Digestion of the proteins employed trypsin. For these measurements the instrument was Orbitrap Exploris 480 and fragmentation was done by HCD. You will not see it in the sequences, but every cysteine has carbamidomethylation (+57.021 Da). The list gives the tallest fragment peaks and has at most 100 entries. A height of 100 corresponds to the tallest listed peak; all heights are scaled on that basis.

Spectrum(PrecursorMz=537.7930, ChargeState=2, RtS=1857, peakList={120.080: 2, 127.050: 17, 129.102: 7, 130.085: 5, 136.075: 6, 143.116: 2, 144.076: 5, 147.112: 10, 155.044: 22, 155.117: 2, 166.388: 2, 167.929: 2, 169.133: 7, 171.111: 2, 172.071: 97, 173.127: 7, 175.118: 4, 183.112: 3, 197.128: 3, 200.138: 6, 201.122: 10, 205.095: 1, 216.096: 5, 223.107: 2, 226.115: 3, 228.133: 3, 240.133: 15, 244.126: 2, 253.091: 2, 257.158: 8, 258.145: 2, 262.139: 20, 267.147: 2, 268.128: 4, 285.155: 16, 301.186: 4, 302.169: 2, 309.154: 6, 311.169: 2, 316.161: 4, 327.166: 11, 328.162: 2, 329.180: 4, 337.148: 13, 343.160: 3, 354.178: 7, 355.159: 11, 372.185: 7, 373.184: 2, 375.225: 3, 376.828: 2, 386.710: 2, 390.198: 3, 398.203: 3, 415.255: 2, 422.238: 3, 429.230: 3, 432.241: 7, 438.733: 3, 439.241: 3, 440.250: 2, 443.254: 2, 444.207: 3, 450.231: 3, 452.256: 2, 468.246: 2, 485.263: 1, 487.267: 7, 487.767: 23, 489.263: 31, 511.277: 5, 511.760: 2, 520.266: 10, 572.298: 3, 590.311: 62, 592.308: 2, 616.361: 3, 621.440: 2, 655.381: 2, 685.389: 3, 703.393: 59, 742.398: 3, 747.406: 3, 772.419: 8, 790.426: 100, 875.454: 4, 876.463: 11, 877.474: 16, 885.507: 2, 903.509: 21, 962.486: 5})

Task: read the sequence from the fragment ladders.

Taking the precursor at m/z 537.7930 with its charge of 2+, we get a neutral mass of 1073.571 Da.

Start at 19.018 (water plus a proton) and follow the y series from the C-terminus:
y1 147.112: +128.094 = K
y2 262.139: +115.027 = D
y3 375.225: +113.086 = L/I
y4 432.241: +57.016 = G
y5 489.263: +57.022 = G
y6 590.311: +101.048 = T
y7 703.393: +113.082 = L/I
y8 790.426: +87.033 = S
y9 903.509: +113.083 = L/I
Between the last y ion and the whole peptide (MH+): 171.07 = tentatively G + N, order unknown

The b series is read from the N-terminus and starts from a proton (1.007):
b2 172.071: +171.064 = tentatively G + N, order unknown
b3 285.155: +113.084 = L/I
b4 372.185: +87.030 = S

Putting the steps together: [gap 171.064]LSLTGGLDK. This is not a full sequence. L stands for leucine or isoleucine, which have the same mass.

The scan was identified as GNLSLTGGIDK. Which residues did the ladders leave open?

The gap of 171.064 is GN, calculated 171.064.
The whole peptide comes to 1073.572 Da, against 1073.571 measured.

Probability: 0.99
Peak assignments: 147.112 (y_1), 262.139 (y_2), 375.225 (y_3), 432.241 (y_4), 489.263 (y_5), 590.311 (y_6), 703.393 (y_7), 790.426 (y_8), 903.509 (y_9), 452.256 (y_9(2+)), 172.071 (b_2), 285.155 (b_3), 372.185 (b_4), 129.102 (y_1-H2O), 130.085 (y_1-NH3), 244.126 (y_2-H2O), 572.298 (y_6-H2O), 685.389 (y_7-H2O), 772.419 (y_8-H2O), 386.710 (y_8-H2O(2+)), 443.254 (y_9-H2O(2+)), 155.044 (b_2-NH3), 268.128 (b_3-NH3), 354.178 (b_4-H2O), 355.159 (b_4-NH3), 468.246 (b_5-NH3), 144.076 (a_2), 257.158 (a_3), 143.116 (GI-CO internal), 171.111 (GI internal), 173.127 (LS-CO internal), 183.112 (LS-H2O internal), 200.138 (NL-CO internal), 201.122 (LS internal), 216.096 (TGG internal), 228.133 (NL internal), 302.169 (SLT internal), 329.180 (LTGG internal), 343.160 (GGID internal), 415.255 (LSLT internal)